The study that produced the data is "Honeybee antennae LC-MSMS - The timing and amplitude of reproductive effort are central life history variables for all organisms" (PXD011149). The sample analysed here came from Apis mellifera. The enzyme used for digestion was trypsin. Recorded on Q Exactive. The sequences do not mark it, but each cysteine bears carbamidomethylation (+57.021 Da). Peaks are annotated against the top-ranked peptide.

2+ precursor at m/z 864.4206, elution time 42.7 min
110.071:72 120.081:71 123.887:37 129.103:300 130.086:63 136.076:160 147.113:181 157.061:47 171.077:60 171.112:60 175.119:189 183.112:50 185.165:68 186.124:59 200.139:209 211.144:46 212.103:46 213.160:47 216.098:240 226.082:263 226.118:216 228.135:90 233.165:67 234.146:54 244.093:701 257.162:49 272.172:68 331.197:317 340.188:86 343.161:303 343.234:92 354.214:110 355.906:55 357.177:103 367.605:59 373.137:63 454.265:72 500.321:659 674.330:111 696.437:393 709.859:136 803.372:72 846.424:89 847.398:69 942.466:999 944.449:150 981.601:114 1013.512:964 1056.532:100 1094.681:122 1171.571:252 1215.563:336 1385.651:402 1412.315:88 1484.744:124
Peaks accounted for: y9 (1013.512), b2 (244.093), y11 (1215.563), b3 (343.161), y1-H2O (129.103), b2-H2O (226.082), a2 (216.098), y1 (147.113), y14 (1484.744), y6 (674.330), y3 (343.234), internal-PLE (340.188), y7 (803.372), y4-H2O (454.265), y1-NH3 (130.086)
Best candidate: NEVGLSDPLESDEPVK
Confidence: 99%
PTMs: none | Elemental formula: C73H118N18O30 | Error: +0.3 ppm | Share of listed intensity explained: 39% | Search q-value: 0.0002 | Protein match: Titin (LOC551259, A0A7M7ML53) | Residues: 25117-25132 | Precursor neutral mass: 1726.827 Da | Order not fixed by the main ion series: N1-E2, G4-L5, S6-D7, P8-L9, S11-E13, P14-V15